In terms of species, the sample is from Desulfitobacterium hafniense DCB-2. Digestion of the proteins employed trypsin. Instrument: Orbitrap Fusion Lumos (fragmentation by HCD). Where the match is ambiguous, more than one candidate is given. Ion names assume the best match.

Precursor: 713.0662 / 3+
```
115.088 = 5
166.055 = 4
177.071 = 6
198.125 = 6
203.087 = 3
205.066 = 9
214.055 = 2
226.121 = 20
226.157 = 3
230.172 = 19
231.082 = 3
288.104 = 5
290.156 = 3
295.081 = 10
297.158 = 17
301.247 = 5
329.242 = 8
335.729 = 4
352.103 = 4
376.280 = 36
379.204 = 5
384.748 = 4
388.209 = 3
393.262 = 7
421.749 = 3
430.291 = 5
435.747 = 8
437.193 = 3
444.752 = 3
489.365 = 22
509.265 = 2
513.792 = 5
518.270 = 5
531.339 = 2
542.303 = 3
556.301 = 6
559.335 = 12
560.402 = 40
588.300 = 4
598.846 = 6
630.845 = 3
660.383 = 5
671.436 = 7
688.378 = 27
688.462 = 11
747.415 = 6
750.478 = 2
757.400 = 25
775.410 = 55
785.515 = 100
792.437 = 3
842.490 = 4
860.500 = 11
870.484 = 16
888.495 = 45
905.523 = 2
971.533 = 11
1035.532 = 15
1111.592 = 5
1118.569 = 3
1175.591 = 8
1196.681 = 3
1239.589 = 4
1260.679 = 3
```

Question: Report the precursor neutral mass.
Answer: Evaluating 3 × (m/z − 1.00728) gives 2136.177 Da.

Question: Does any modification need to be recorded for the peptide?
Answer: Yes, modified as follows: a TMT 6/10/11-plex tag on the N-terminus, oxidation on M7, oxidation on M8 and a TMT 6/10/11-plex tag on K15.

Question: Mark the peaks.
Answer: 376.280 [y1] | 489.365 [y2] | 560.402 [y3] | 688.462 [y4] | 785.515 [y5] | 393.262 [y5^2+] | 329.242 [b1] | 430.291 [b2] | 559.335 [b3] | 688.378 [b4] | 775.410 [b5] | 888.495 [b6] | 1035.532 [b7] | 1239.589 [b9] | 671.436 [y4-NH3] | 384.748 [y5-NH3^2+] | 757.400 [b5-H2O] | 870.484 [b6-H2O] | 971.533 [b7-CH4SO] | 1118.569 [b8-CH4SO] | 1175.591 [b9-CH4SO] | 301.247 [a1] | 531.339 [a3] | 660.383 [a4] | 747.415 [a5] | 860.500 [a6] | 177.071 [int. M(+15.99)G-CO] | 198.125 [int. PQ-CO] | 205.066 [int. M(+15.99)G] | 226.121 [int. PQ] | 295.081 [int. M(+15.99)M(+15.99)] | 297.158 [int. PQA] | 352.103 [int. M(+15.99)M(+15.99)G] | 230.172 [tag ion]

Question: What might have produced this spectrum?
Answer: (+229.16)-VTEESLM(+15.99)M(+15.99)GIPQAIK(+229.16), probability 99%